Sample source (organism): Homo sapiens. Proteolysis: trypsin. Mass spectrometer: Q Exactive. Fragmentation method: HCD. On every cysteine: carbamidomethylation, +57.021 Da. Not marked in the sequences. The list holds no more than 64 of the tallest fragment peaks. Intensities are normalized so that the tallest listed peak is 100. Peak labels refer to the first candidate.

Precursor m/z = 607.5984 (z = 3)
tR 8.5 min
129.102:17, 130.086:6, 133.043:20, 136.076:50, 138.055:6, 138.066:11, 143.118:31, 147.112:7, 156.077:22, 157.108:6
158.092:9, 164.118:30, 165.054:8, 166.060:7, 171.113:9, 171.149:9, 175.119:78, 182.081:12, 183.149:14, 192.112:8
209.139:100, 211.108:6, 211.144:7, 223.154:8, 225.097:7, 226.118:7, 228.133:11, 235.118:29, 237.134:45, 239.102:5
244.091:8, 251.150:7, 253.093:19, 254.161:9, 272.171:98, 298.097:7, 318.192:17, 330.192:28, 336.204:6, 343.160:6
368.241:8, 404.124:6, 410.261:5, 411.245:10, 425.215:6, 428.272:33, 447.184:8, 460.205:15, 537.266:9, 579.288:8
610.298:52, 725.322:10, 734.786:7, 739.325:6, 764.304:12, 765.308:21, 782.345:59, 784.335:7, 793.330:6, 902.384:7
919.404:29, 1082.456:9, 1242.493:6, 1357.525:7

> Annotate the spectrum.
y1 +R (175.119), y3 +SY (425.215), y5 +GQ (610.298), y6 +D (725.322), y7 +G (782.345), y8 +H (919.404), y8²⁺ (460.205), y9 +Y (1082.456), y10 +C (1242.493), y11 +D (1357.525), b2 +HV (237.134), b3 +V (336.204), b5 +QD (579.288), b6 +C (739.325), b7 +Y (902.384), y1-H2O (157.108), y1-NH3 (158.092), y7-NH3 (765.308), y12-NH3²⁺ (734.786), b3-H2O (318.192), a2 (209.139), VQ internal (228.133), QD internal (244.091), VQD internal (343.160), QDC internal (404.124), imm C(cam) (133.043), imm Y (136.076)

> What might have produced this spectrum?
  HVVQDCYHGDGQSYR: 99%

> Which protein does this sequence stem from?
Apolipoprotein(a) (LPA, P08519), residues 23 to 37.